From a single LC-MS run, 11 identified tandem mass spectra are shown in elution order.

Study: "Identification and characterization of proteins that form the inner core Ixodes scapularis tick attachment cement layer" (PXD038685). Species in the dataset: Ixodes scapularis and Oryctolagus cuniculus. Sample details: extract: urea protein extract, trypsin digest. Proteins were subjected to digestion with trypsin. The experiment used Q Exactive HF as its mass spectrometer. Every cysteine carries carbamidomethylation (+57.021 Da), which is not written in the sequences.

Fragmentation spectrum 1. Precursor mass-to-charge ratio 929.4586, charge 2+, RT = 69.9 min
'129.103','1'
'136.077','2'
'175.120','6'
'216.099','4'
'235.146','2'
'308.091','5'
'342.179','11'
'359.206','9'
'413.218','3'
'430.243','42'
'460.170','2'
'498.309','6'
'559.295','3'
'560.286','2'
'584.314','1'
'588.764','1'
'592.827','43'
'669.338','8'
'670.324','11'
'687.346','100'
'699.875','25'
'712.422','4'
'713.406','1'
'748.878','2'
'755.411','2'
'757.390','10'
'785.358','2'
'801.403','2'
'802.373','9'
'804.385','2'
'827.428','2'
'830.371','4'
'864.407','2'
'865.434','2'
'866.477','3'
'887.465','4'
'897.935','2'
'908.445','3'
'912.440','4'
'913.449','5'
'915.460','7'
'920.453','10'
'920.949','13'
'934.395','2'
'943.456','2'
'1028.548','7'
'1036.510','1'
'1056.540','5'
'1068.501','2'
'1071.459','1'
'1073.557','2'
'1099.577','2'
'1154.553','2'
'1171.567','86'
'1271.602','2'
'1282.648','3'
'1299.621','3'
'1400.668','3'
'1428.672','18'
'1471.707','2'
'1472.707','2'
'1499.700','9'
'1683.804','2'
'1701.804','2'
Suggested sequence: SQEDVDRLIDQEAPSR [confident]
Molecular formula: C75H124N24O31; Neutral mass: 1856.903 Da
Marked peaks:
175.120,y1
216.099,b2
342.179,y3-NH3
359.206,y3
413.218,y4-NH3
430.243,y4
460.170,b4
498.309,int DRLI
584.314,y10-NH3++
592.827,y10++
669.338,y6-H2O
670.324,y6-NH3
687.346,y6
699.875,y12++
748.878,y13-NH3++
757.390,y13++
802.373,y7
830.371,b7
915.460,y8
920.453,prec-H2O++
920.949,prec-NH3++
943.456,b8
1028.548,y9
1056.540,b9
1171.567,b10
1282.648,y11-NH3
1299.621,b11
1400.668,a12
1428.672,b12
1471.707,a13
1472.707,a13 13C
1499.700,b13
1683.804,b15

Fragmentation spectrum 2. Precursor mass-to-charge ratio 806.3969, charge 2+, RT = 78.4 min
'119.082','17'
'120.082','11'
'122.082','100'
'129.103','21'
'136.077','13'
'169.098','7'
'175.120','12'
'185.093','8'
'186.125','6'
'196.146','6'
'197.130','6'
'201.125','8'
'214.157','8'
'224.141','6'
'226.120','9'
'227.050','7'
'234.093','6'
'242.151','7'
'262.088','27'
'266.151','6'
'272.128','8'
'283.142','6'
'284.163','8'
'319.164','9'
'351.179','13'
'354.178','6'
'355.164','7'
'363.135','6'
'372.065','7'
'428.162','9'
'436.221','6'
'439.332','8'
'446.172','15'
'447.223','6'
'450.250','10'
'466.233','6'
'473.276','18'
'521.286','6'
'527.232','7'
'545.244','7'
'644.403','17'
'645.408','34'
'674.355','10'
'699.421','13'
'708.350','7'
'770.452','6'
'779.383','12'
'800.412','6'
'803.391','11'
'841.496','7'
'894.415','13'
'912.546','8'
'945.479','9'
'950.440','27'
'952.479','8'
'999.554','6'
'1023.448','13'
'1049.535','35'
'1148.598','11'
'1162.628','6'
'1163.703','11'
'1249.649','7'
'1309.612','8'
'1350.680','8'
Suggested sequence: TCTTVVFENLQGDK [confident]
Molecular formula: C68H110N18O25S; Neutral mass: 1610.779 Da
Marked peaks:
120.082,imm. F
129.103,y1-H2O
234.093,a2
262.088,b2
319.164,y3
363.135,b3
446.172,b4-H2O
447.223,y4
545.244,b5-H2O
674.355,y6
803.391,y7
1049.535,y9
1148.598,y10
1249.649,y11
1350.680,y12

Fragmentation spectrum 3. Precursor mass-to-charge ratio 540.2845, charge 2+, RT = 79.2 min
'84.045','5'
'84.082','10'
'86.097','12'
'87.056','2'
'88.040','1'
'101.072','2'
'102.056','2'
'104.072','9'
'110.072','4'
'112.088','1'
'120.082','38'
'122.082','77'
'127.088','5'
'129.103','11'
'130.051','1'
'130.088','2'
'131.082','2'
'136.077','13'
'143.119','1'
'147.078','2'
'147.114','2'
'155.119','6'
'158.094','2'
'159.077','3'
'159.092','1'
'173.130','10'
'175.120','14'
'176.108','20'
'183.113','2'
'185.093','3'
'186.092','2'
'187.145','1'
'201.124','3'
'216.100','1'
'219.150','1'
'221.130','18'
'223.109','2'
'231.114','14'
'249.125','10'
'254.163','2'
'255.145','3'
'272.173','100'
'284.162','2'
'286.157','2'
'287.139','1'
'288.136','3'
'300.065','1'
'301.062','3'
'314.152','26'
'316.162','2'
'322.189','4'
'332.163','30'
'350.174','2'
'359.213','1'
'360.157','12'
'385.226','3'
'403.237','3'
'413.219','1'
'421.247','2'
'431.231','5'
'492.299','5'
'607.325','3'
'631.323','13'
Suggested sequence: FTTVPFDPR [confident]
Molecular formula: C51H74N12O14; Neutral mass: 1078.554 Da
Marked peaks:
88.040,imm. D
112.088,imm. R-NH3
120.082,imm. F
158.094,y1-NH3
173.130,int TV-CO
175.120,y1
183.113,int TV-H2O
201.124,int TV
221.130,a2
231.114,b2-H2O
249.125,b2
254.163,y2-H2O
255.145,y2-NH3
272.173,y2
316.162,y5++
332.163,b3-H2O
350.174,b3
360.157,int PFD
431.231,b4-H2O
631.323,y5

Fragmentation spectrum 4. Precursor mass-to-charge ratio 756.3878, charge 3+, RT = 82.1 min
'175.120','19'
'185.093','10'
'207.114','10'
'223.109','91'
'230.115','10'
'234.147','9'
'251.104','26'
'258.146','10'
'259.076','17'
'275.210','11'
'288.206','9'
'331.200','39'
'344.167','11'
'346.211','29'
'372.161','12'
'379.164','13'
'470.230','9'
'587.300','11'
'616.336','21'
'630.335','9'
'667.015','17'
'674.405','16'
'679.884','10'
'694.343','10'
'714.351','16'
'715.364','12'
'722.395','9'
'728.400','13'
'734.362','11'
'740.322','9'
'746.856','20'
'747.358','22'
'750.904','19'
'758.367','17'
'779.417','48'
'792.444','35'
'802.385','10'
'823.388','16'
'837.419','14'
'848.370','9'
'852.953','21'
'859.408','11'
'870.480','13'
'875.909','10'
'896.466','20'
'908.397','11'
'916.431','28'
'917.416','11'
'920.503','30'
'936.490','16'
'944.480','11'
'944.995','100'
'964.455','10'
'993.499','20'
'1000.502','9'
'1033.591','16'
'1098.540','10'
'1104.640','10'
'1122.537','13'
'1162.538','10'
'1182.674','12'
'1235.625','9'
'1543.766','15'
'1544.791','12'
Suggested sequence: SYQPSFGGGGFGGALRPVADAQK [fairly confident]
Molecular formula: C101H151N29O31; Neutral mass: 2266.142 Da
Marked peaks:
223.109,a2
251.104,b2
258.146,y2-NH3
346.211,y3
379.164,b3
630.335,y20+++
722.395,y15++
728.400,y7
750.904,y16++
779.417,y17++
852.953,y18++
896.466,y19++
936.490,y20-NH3++
944.995,y20++
1000.502,y21-NH3++
1182.674,y12

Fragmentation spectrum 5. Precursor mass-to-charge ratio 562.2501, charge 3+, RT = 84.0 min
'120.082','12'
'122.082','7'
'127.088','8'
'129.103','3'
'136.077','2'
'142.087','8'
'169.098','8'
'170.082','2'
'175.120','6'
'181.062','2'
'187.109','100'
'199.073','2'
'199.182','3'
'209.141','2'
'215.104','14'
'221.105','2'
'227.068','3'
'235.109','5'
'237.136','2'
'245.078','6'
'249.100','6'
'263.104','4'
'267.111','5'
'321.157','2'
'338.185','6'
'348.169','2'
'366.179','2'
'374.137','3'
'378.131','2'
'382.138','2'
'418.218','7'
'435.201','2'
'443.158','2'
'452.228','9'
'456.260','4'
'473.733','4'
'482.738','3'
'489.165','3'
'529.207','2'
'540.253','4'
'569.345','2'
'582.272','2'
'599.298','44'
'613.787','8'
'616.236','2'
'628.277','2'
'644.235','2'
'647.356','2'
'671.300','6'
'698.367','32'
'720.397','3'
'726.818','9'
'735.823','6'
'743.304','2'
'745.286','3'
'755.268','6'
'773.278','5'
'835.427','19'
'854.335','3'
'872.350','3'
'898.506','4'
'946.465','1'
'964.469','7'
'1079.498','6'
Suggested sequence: DVEDFDEHVFNYR [confident]
Molecular formula: C75H101N19O26; Neutral mass: 1683.728 Da
Marked peaks:
120.082,imm. F
136.077,imm. Y
175.120,y1
187.109,a2
209.141,int HV-CO
215.104,b2
227.068,int ED-H2O
235.109,int DF-CO
237.136,int HV
245.078,int ED
249.100,int EH-H2O
263.104,int DF
267.111,int EH
321.157,y2-NH3
338.185,y2
348.169,int EHV-H2O
366.179,int EHV
378.131,int DFD
382.138,int DEH
418.218,y6++
435.201,y3-NH3
452.228,y3
473.733,y7-H2O++
482.738,y7++
529.207,int FDEH
540.253,y8++
582.272,y4-NH3
599.298,y4
613.787,y9++
671.300,y10++
698.367,y5
726.818,y11-H2O++
735.823,y11++
835.427,y6
946.465,y7-H2O
964.469,y7
1079.498,y8

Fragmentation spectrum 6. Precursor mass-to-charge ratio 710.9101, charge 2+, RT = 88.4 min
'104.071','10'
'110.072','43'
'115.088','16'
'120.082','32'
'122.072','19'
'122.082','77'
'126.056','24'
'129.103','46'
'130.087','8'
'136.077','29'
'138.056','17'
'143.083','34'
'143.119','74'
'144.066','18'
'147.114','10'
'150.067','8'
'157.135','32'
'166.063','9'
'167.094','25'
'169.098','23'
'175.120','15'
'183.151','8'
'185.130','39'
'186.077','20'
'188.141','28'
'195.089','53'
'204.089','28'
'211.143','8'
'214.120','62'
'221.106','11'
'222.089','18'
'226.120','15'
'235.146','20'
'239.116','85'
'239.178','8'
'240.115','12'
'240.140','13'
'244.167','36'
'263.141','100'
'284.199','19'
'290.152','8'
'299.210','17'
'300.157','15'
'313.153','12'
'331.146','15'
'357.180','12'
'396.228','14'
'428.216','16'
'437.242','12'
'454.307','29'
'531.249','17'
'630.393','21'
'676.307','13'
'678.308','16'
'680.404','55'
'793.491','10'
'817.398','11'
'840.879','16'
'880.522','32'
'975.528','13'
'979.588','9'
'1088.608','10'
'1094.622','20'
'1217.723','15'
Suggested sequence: AAAIDVSLPEPLPK [confident]
Molecular formula: C65H109N15O20; Neutral mass: 1419.806 Da
Marked peaks:
115.088,a2
129.103,y1-H2O
130.087,y1-NH3
143.083,b2
147.114,y1
214.120,b3
244.167,y2
300.157,int AID
437.242,int LPEP
454.307,y4
680.404,y6
793.491,y7
880.522,y8
979.588,y9
1094.622,y10

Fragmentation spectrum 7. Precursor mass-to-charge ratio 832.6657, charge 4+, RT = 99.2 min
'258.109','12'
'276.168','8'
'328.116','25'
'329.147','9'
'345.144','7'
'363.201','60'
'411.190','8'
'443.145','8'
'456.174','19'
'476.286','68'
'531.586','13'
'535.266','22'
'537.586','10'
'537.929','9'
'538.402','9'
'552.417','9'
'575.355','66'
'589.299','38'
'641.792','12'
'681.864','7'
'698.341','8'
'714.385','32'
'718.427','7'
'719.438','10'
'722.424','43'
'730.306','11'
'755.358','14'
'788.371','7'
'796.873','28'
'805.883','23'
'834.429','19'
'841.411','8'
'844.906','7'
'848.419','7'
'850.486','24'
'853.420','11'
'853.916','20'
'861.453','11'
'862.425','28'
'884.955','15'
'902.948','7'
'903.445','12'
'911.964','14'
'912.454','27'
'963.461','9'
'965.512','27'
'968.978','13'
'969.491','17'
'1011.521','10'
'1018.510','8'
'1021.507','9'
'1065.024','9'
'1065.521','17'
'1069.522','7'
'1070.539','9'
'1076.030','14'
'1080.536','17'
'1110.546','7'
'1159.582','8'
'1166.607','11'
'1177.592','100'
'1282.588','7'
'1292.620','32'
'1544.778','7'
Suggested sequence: ATDKHPPTDFGDLNTLVNVDPDDQFVISTR [confident]
Molecular formula: C145H223N39O51; Neutral mass: 3326.634 Da
Marked peaks:
276.168,y2
328.116,int DPD
329.147,int NVD
363.201,y3
411.190,int PPTD
443.145,int DPDD
456.174,int PDDQ
476.286,y4
535.266,b5-H2O
537.586,b15+++
575.355,y5
589.299,y10++
641.792,b12++
698.341,b13++
722.424,y6
755.358,b14++
796.873,b15-H2O++
805.883,b15++
850.486,y7
853.420,b16-H2O++
853.916,b16-NH3++
862.425,b16++
902.948,b17-H2O++
903.445,b17-NH3++
911.964,b17++
963.461,b9
965.512,y8
968.978,b18++
1018.510,b19++
1076.030,b20++
1080.536,y9
1159.582,y10-H2O
1177.592,y10
1282.588,b12
1292.620,y11

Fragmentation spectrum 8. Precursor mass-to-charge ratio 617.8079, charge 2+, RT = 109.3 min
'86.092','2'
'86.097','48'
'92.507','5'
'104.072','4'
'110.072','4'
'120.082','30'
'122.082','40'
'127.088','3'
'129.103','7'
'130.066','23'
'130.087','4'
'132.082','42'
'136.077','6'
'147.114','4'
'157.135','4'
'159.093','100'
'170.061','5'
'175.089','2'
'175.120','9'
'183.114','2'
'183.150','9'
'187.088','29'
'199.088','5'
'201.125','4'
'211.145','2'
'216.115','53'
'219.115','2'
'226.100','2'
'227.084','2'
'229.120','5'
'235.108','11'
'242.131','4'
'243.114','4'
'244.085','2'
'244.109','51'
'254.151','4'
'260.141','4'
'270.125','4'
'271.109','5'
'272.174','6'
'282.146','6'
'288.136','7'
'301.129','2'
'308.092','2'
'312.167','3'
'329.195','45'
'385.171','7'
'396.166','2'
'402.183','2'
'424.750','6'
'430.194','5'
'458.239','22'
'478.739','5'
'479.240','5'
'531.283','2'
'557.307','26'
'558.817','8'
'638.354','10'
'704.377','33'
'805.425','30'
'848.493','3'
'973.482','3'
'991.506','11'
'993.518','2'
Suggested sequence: GWWTFVEGPR [fairly confident]
Molecular formula: C60H79N15O14; Neutral mass: 1233.601 Da
Marked peaks:
120.082,imm. F
159.093,imm. W
175.120,y1
201.125,int VE-CO
216.115,a2
226.100,b2-H2O
229.120,int VE
244.109,b2
260.141,int WT-CO
270.125,int WT-H2O
272.174,y2
288.136,int WT
312.167,y3-NH3
329.195,y3
430.194,b3
458.239,y4
557.307,y5
704.377,y6
805.425,y7
991.506,y8

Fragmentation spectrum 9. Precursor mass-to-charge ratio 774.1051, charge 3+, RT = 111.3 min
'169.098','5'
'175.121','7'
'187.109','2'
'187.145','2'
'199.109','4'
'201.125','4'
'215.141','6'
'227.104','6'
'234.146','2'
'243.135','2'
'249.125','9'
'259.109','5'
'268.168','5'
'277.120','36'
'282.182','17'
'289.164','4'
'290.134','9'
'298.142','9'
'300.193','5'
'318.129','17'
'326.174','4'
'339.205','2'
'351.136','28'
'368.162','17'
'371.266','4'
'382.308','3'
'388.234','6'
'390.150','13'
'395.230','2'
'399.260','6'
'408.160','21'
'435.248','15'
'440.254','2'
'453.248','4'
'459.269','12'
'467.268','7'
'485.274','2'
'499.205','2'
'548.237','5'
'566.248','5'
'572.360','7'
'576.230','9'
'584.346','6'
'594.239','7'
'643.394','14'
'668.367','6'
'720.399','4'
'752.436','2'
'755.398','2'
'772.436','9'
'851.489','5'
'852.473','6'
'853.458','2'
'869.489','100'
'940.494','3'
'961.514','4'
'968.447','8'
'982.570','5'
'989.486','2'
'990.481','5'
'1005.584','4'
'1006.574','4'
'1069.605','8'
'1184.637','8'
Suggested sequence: VSLVGGAPAVATLDSLPEAIAVNR [confident]
Molecular formula: C102H174N28O33; Neutral mass: 2319.293 Da
Marked peaks:
169.098,b2-H2O
175.121,y1
187.109,b2
187.145,int TL-CO
199.109,int PE-CO
201.125,int SL
215.141,int TL
227.104,int PE
268.168,int PAV
282.182,b3-H2O
289.164,y2
298.142,int PEA
300.193,b3
339.205,int APAV
371.266,a4
388.234,y3
399.260,b4
435.248,y8++
440.254,int PAVAT
459.269,y4
572.360,y5
584.346,b7
643.394,y6
752.436,b9
755.398,y7-NH3
772.436,y7
851.489,b10
852.473,y8-NH3
869.489,y8
961.514,y20++
982.570,y9
1005.584,b12-H2O
1069.605,y10
1184.637,y11

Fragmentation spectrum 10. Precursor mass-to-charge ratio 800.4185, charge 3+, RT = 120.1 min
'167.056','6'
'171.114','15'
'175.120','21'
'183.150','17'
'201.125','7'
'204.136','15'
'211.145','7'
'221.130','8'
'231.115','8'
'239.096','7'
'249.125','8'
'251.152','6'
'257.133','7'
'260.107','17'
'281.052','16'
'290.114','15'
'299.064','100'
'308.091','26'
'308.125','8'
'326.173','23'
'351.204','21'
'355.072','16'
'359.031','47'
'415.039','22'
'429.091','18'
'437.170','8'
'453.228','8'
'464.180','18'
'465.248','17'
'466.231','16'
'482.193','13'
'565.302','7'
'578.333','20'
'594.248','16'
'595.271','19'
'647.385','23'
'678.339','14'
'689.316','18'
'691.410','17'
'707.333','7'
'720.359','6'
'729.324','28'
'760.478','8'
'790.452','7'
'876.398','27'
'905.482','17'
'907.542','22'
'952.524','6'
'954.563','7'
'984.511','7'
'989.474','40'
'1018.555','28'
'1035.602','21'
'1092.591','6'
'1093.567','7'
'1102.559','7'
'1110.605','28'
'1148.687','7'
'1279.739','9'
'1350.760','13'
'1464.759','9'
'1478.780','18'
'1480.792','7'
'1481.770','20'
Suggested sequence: FTETDIPIDGTVGTNFLLNFGK [fairly confident]
Molecular formula: C110H167N25O35; Neutral mass: 2398.234 Da
Marked peaks:
204.136,y2
221.130,a2
231.115,b2-H2O
249.125,b2
326.173,int DIP
351.204,y3
465.248,y4
578.333,y5
594.248,b5
689.316,b6-H2O
691.410,y6
707.333,b6
952.524,y8
1092.591,y10-H2O
1093.567,y10-NH3
1110.605,y10
1464.759,y14-H2O

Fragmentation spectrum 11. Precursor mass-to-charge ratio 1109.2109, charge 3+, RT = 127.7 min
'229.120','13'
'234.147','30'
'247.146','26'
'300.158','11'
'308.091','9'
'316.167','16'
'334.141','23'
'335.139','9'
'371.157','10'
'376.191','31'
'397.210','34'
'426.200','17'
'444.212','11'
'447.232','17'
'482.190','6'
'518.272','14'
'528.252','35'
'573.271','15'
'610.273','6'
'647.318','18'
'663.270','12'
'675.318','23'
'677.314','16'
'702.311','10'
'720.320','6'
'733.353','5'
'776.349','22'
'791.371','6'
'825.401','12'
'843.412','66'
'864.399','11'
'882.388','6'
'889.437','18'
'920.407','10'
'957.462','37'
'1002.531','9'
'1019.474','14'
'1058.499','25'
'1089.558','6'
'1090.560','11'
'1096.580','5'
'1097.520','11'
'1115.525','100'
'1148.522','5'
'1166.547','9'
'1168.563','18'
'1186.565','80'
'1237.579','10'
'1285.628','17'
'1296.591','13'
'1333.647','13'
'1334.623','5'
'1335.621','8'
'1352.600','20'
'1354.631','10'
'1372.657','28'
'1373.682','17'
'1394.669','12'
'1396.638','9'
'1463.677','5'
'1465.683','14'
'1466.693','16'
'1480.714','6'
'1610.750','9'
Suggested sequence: FVEPGSEEYKEVFADLLSVAGTNPAFMYSK [confident]
Molecular formula: C153H225N33O48S; Neutral mass: 3324.611 Da
Marked peaks:
229.120,int VE
234.147,y2
247.146,b2
300.158,int ADL
316.167,int PAF
334.141,int FAD
371.157,int EPGS
376.191,b3
397.210,y3
528.252,y4
610.273,int PAFMY
663.270,int PGSEEY
675.318,y5
825.401,y7-H2O
843.412,y7
864.399,b15++
957.462,y8
1058.499,y9
1097.520,y10-H2O
1115.525,y10
1148.522,b10-H2O
1166.547,b10
1168.563,y11-H2O
1186.565,y11
1285.628,y12
1372.657,y13
1394.669,b12